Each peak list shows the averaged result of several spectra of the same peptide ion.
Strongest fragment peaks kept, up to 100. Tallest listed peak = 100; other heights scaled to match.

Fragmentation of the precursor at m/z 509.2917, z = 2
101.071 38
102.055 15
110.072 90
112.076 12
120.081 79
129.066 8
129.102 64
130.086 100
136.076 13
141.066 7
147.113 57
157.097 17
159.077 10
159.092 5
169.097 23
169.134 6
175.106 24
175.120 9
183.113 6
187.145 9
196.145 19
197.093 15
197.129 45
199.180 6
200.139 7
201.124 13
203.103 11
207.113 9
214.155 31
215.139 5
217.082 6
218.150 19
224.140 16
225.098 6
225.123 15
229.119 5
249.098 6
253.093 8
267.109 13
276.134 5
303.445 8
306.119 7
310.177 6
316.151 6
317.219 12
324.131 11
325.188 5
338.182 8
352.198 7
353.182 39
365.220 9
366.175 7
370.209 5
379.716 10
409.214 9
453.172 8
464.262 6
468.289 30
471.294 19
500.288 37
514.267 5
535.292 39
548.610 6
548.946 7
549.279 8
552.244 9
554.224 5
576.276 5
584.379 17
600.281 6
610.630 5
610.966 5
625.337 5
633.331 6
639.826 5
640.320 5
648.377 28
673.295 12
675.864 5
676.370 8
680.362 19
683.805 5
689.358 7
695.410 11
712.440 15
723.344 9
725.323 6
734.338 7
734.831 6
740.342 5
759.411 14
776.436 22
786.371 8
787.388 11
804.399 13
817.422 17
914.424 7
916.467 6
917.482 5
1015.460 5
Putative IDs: {"QLQIAM[Oxidation]GLK": "99%"}
Molecular formula: C44H80N12O13S
Calculated mass: 1016.5689 Da
Intensity explained: 39%
Backbone bonds with an ion: 5 of 8
Protein match: Glycogen synthase (glgA, P0A6U8)
Residues: 279-287
Protein's organism: Escherichia coli
Interpreted peaks: 147.113: y1; 317.219: y3; 535.292: y5; 648.377: y6; 776.436: y7; 370.209: b3; 129.102: y1-H2O; 130.086: y1-NH3; 471.294: y5-CH4SO; 584.379: y6-CH4SO; 712.440: y7-CH4SO; 759.411: y7-NH3; 224.140: b2-H2O; 225.123: b2-NH3; 352.198: b3-H2O; 353.182: b3-NH3; 101.071: a1; 214.155: a2; 500.288: p-H2O 2+

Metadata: Sample from Escherichia coli. These are HCD spectra.